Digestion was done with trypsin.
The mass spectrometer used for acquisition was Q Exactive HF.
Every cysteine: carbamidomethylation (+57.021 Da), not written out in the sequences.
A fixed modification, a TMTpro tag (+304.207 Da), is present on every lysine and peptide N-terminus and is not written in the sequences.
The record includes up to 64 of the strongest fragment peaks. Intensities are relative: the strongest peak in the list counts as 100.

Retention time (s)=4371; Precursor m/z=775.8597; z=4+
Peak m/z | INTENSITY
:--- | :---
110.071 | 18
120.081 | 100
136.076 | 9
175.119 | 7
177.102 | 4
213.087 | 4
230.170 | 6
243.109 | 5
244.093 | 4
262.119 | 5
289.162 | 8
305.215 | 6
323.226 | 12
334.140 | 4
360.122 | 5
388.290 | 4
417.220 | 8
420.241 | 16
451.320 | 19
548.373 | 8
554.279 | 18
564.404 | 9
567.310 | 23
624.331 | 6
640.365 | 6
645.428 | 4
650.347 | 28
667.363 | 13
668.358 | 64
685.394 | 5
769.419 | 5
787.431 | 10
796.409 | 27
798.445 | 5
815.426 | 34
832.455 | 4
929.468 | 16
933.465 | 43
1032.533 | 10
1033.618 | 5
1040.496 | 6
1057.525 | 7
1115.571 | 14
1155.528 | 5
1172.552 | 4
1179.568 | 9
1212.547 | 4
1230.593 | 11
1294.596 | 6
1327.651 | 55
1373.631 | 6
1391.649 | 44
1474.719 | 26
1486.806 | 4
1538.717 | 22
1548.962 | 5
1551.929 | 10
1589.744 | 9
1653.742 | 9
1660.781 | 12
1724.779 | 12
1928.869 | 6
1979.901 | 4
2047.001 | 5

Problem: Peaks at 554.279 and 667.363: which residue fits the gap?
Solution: Gap of 113.084 observed, consistent with residue mass 113.084 for leucine or isoleucine (L/I).

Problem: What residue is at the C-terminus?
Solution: That is arginine (R).

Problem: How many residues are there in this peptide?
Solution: Peptide length = 24 residues.

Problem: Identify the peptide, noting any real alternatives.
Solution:
1) DFTFNQDGFADFPDM[+15.9949]VHELHQGGR	high

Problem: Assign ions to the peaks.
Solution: 120.08 is imm(F), 668.36 is b(3), 1327.65 is y(12)-CH4SO, 1391.65 is y(12), 933.47 is y(8), 815.43 is b(4), 650.35 is b(3)-H2O, 796.41 is y(7), 1474.72 is y(13)-CH4SO, 567.31 is b(2), 1538.72 is y(13), 110.07 is imm(H), 554.28 is y(5), 420.24 is b(1), 929.47 is b(5), 1115.57 is y(10)-CH4SO, 667.36 is y(6), 1660.78 is y(15)-CH4SO, 1724.78 is y(15), 1230.59 is y(11)-CH4SO, 787.43 is a(4), 1032.53 is y(9), 1653.74 is y(14), 1179.57 is y(10), 1589.74 is y(14)-CH4SO, 417.22 is y(4), 289.16 is y(3), 1057.53 is b(6), 175.12 is y(1), 305.22 is whole tag, 1294.60 is y(11), 1373.63 is y(12)-H2O, 1928.87 is y(17), 1040.50 is b(6)-NH3, 640.37 is a(3), 262.12 is int. FN, 360.12 is int. PDM[+15.9949], 243.11 is int. NQ, 1155.53 is b(7)-NH3, 334.14 is int. FAD, 1172.55 is b(7), 1979.90 is y(18)-CH4SO, 1212.55 is b(8)-NH3, 213.09 is int. PD, 244.09 is int. QD

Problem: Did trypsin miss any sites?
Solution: No missed sites.

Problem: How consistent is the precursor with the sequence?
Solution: Calculated m/z: 775.8599; error: -0.3 ppm.

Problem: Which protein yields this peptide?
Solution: Lysosomal alpha-glucosidase (Gaa, Q6P7A9), residues 413 to 436.